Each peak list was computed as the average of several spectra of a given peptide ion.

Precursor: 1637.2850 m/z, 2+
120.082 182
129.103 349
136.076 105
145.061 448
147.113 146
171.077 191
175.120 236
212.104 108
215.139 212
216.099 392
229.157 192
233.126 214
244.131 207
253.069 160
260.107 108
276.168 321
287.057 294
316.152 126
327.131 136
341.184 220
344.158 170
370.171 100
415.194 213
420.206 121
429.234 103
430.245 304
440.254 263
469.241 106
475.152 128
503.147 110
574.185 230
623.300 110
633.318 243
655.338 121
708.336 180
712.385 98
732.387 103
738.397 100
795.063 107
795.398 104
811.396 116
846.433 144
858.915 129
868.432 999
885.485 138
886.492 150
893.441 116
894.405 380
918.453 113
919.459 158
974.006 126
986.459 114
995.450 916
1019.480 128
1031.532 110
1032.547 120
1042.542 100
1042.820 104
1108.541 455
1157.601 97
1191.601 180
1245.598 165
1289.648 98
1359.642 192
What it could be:
1. SGAQAVC[Carbamidomethyl]FAPDKQQVDVINHLTGEAMTETR (0.90)
Modifications: carbamidomethylation on C7 | Calculated mass: 3272.5554 Da | Backbone bonds with an ion: 14 of 29 | Protein: Glyoxalase ElbB (elbB, P0ABU5) | Location: 32-61 | Taxon: Escherichia coli
Fragment matches: 175.12 y1, 276.17 y2, 708.34 y6, 894.41 y8, 995.45 y9, 1108.54 y10, 1245.60 y11, 1359.64 y12, 893.44 y16^2, 1191.60 y21^2, 145.06 b2, 216.10 b3, 344.16 b4, 415.19 b5, 327.13 b4-NH3, 341.18 internal PDK, 469.24 internal PDKQ, 120.08 immonium F

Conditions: The sample derives from Escherichia coli. Spectra were acquired by HCD fragmentation.